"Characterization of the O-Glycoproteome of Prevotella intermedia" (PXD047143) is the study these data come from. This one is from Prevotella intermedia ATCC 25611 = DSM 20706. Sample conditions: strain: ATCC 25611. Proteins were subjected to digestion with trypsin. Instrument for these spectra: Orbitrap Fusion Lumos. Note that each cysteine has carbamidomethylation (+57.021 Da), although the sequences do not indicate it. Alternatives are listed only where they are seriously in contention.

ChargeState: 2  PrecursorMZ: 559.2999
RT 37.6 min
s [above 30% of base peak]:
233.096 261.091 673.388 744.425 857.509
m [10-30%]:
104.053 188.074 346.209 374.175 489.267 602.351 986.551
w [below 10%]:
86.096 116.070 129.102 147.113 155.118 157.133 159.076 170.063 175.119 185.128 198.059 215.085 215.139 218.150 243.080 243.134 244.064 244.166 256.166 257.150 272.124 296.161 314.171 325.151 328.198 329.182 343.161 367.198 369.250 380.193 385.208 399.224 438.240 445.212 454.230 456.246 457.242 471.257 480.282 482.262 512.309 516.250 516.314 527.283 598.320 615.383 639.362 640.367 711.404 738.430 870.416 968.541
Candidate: MELAALE[Methyl]QAK (fairly high, 90%)
Calculated monoisotopic mass: 1116.5849 Da | Precursor error: +0.3 ppm | Share of listed intensity explained: 86% | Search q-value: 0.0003 | Residues the ladder does not order: none
Peaks accounted for: 147.113 y1 +K; 218.150 y2 +A; 346.209 y3 +Q; 489.267 y4 +E[Methyl]; 602.351 y5 +L; 673.388 y6 +A; 744.425 y7 +A; 857.509 y8 +L; 986.551 y9 +E; 261.091 b2 +ME; 374.175 b3 +L; 445.212 b4 +A; 516.250 b5 +A; 129.102 y1-H2O; 328.198 y3-H2O; 329.182 y3-NH3; 471.257 y4-H2O; 968.541 y9-H2O; 243.080 b2-H2O; 233.096 a2; 157.133 LA-CO internal; 185.128 LA internal; 215.139 EL-CO internal; 243.134 EL internal; 256.166 LAA internal; 257.150 LE[Methyl] internal; 272.124 E[Methyl]Q internal; 296.161 ELA-H2O internal; 314.171 ELA internal; 325.151 E[Methyl]QA-H2O internal; 343.161 E[Methyl]QA internal; 367.198 LE[Methyl]Q-H2O internal; 369.250 LAAL internal; 385.208 LE[Methyl]Q internal; 399.224 AALE[Methyl] internal; 456.246 ALE[Methyl]Q internal; 86.096 imm L/I; 104.053 imm M